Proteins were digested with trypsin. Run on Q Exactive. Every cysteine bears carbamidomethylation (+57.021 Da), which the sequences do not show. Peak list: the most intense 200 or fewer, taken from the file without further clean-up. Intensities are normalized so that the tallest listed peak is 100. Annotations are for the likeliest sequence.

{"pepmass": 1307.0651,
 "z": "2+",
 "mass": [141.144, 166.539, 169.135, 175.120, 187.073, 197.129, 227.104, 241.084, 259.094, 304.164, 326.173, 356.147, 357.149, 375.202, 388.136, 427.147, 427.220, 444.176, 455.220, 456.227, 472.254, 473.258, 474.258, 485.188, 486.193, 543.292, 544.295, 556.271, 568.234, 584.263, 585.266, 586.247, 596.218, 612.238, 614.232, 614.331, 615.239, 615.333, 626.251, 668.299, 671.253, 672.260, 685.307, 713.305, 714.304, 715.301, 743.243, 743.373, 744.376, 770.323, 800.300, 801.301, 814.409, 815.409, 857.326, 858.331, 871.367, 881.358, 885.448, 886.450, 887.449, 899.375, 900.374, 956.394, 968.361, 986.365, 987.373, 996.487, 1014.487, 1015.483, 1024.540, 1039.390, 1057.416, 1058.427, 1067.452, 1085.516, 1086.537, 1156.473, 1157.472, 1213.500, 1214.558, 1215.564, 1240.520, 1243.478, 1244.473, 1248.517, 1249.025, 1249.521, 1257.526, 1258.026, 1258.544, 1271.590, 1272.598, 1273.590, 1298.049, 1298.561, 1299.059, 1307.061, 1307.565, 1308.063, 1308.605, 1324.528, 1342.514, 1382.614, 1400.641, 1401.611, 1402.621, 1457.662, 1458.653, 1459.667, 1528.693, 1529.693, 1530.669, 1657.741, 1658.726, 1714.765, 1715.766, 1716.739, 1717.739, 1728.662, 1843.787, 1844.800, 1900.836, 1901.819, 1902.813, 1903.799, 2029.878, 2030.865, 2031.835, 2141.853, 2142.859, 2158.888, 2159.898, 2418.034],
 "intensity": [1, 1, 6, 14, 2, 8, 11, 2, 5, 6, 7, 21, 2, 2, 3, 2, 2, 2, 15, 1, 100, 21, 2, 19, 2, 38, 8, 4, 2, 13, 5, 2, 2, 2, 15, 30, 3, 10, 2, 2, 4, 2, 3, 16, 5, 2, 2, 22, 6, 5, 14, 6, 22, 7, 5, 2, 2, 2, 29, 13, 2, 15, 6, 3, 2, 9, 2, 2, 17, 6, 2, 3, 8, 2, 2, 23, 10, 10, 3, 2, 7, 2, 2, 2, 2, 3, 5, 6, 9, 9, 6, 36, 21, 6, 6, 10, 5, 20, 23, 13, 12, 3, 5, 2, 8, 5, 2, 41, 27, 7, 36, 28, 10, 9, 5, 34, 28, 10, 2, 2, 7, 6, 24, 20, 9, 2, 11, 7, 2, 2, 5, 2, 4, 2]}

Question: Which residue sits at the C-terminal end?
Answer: Arginine, written R.

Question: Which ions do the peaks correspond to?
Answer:
mz,ion
175.12,y1
304.16,y2
375.20,y3
472.25,y4
543.29,y5
614.33,y6
743.37,y7
814.41,y8
885.45,y9
1014.49,y10
1085.52,y11
1214.56,y12
1271.59,y13
1400.64,y14
1457.66,y15
1528.69,y16
1657.74,y17
1714.77,y18
1843.79,y19
1900.84,y20
2029.88,y21
2158.89,y22
1257.53,y25(2+)
197.13,b2
326.17,b3
455.22,b4
584.26,b5
713.31,b6
770.32,b7
899.38,b8
956.39,b9
1156.47,b11
1213.50,b12
1342.51,b13
1728.66,b17
2141.85,b22
996.49,y10-18
1382.61,y14-18
1248.52,y25-18(2+)
1249.03,y25-17(2+)
881.36,b8-18
1324.53,b13-18
169.14,a2
427.22,a4
685.31,a6
1298.05,parent-18(2+)
1307.06,parent(2+)
187.07,int(EG)
227.10,int(PE)
241.08,int(EE-18)
259.09,int(EE)
356.15,int(PEE)
388.14,int(EEE)
485.19,int(PEEE)
614.23,int(PEEEE)
671.25,int(PEEEEG)
357.15,int(PEE) M+1
456.23,b4 M+1
473.26,y4 M+1
474.26,y4 M+2
486.19,int(PEEE) M+1
544.30,y5 M+1
585.27,b5 M+1
615.24,int(PEEEE) M+1
615.33,y6 M+1
672.26,int(PEEEEG) M+1
714.30,b6 M+1
715.30,b6 M+2
744.38,y7 M+1
815.41,y8 M+1
886.45,y9 M+1
887.45,y9 M+2
900.37,b8 M+1
1015.48,y10 M+1
1157.47,b11 M+1
1215.56,y12 M+1
1249.52,y25-17(2+) M+1
1258.03,y25(2+) M+1
1272.60,y13 M+1
1298.56,parent-18(2+) M+1
1299.06,parent-18(2+) M+2
1307.57,parent(2+) M+1
1308.06,parent(2+) M+2
1458.65,y15 M+1
1459.67,y15 M+2
1529.69,y16 M+1
1715.77,y18 M+1
1844.80,y19 M+1
2030.87,y21 M+1
2142.86,b22 M+1
2159.90,y22 M+1

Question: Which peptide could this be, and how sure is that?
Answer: VPEEEEGEGEAGEGEAEAAEAAPAER
Probability correct: 99%

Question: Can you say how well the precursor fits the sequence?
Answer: Calculation gives m/z 1307.0572, hence an error of +6.1 ppm.

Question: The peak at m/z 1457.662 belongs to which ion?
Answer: mz=1457.662; ion=y15; description=the last 15 residues (GEGEAEAAEAAPAER), charge 1+

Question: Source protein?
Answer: Proteasome subunit alpha type-1-A (PAF1, P34066), residues 238 to 263.

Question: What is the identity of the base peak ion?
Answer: The signal at m/z 472.254 is annotated y4: the last 4 residues (PAER), charge 1+.